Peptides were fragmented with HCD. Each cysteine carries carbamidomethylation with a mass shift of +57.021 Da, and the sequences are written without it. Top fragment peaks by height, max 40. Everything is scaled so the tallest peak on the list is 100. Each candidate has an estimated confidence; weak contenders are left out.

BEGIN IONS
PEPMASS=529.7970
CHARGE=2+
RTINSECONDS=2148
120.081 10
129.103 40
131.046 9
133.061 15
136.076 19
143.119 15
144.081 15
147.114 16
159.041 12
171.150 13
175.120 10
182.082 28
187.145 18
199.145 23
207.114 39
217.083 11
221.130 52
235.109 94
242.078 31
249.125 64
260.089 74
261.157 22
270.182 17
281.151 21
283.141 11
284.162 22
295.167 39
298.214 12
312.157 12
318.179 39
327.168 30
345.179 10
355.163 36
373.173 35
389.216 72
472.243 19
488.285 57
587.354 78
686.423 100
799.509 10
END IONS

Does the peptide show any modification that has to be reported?
Affirmative: carbamylation on the N-terminus.

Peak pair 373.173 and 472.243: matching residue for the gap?
For a gap of 99.070, the match is valine (V), with residue mass 99.068.

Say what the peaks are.
- 147.114: y1
- 261.157: y2
- 318.179: y3
- 389.216: y4
- 488.285: y5
- 587.354: y6
- 686.423: y7
- 799.509: y8
- 159.041: b1
- 260.089: b2
- 373.173: b3
- 472.243: b4
- 129.103: y1-18
- 242.078: b2-18
- 355.163: b3-18
- 131.046: a1
- 345.179: a3
- 171.150: internal VV-28
- 199.145: internal VV
- 270.182: internal VVA
- 298.214: internal VVV

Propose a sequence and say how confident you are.
1. (+43.01)-DTIVVVAGNK, probability 0.99

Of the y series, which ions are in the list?
y1, y2, y3, y4, y5, y6, y7 and y8.

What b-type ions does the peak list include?
b1, b2, b3 and b4.

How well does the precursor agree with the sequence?
Referenced to the computed m/z of 529.7957, the error is +2.5 ppm.